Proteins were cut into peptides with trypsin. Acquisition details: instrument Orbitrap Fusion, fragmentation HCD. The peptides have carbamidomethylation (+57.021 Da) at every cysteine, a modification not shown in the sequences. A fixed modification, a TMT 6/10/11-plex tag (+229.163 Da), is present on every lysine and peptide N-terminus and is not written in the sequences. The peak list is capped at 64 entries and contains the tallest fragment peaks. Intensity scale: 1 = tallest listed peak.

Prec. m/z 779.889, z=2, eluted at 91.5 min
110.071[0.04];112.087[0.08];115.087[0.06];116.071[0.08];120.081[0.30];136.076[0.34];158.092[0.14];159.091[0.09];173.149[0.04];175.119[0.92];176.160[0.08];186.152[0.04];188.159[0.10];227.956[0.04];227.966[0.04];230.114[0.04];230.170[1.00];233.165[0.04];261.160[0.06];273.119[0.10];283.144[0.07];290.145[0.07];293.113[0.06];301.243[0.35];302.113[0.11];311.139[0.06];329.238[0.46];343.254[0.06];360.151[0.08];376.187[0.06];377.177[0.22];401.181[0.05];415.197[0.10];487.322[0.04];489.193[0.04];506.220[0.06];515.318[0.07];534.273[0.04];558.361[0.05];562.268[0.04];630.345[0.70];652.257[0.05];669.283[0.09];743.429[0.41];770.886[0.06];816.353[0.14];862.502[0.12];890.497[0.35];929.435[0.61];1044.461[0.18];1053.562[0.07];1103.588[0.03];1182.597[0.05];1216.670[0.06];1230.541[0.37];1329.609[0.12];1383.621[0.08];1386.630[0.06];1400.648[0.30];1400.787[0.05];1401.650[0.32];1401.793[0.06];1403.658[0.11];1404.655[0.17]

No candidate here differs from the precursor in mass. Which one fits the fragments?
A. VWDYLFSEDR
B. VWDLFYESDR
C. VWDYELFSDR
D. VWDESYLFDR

Option B. b and y ions matched to peaks: 10 for A, 16 for B, 10 for C and 8 for D.

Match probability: 99%
Matched peaks: 175.119 = y1, 290.145 = y2, 377.177 = y3, 506.220 = y4, 669.283 = y5, 816.353 = y6, 929.435 = y7, 1044.461 = y8, 1230.541 = y9, 329.238 = b1, 515.318 = b2, 630.345 = b3, 743.429 = b4, 890.497 = b5, 1053.562 = b6, 1182.597 = b7, 158.092 = y1-NH3, 273.119 = y2-NH3, 360.151 = y3-NH3, 489.193 = y4-NH3, 652.257 = y5-NH3, 301.243 = a1, 487.322 = a2, 862.502 = a5, 770.886 = precursor-H2O++, 233.165 = internal-LF-CO, 261.160 = internal-LF, 283.144 = internal-FY-CO, 293.113 = internal-YE, 302.113 = internal-WD, 311.139 = internal-FY, 376.187 = internal-DLF, 415.197 = internal-WDL, 562.268 = internal-WDLF, 112.087 = immonium R-NH3, 120.081 = immonium F, 136.076 = immonium Y, 159.091 = immonium W, 230.170 = intact tag